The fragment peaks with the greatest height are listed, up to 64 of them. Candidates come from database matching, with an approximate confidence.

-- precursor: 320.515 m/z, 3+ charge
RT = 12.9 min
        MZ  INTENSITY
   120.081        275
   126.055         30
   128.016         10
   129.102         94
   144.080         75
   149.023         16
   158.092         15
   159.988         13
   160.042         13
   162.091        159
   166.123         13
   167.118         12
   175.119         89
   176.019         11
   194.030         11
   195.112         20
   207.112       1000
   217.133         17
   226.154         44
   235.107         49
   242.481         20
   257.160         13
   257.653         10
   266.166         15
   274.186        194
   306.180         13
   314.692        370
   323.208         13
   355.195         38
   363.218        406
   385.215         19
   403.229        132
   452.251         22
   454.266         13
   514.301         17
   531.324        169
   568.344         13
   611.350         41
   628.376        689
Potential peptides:
1) SFPPKEVR - 0.99
Formula: C44H70N12O12; Calculated mass: 958.5236 Da; Share of listed intensity explained: 89%; Protein match: Isoform 3 of Nonsense-mediated mRNA decay factor SMG7 (Smg7, Q5RJH6-3); Precursor neutral mass: 958.523 Da; Order not fixed by the main ion series: S1-F2
Fragment ions: immonium F at 120.081 | y1-NH3 at 158.092 | int. PP-CO at 167.118 | y1 at 175.119 | int. PP at 195.112 | a2 at 207.112 | int. PK at 226.154 | b2 at 235.107 | y6 3+ at 242.481 | y2-NH3 at 257.160 | y4-NH3 2+ at 257.653 | y4 2+ at 266.166 | y2 at 274.186 | y5-NH3 2+ at 306.180 | y5 2+ at 314.692 | int. PPK at 323.208 | int. PKE at 355.195 | y6 2+ at 363.218 | y3-H2O at 385.215 | y3 at 403.229 | int. PPKE at 452.251 | int. PKEV at 454.266 | y4-NH3 at 514.301 | y4 at 531.324 | y5-NH3 at 611.350 | y5 at 628.376

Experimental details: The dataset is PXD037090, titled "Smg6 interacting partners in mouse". The sample derives from Mus musculus. Digestion enzyme: trypsin. Instrument: LTQ Orbitrap Elite, HCD.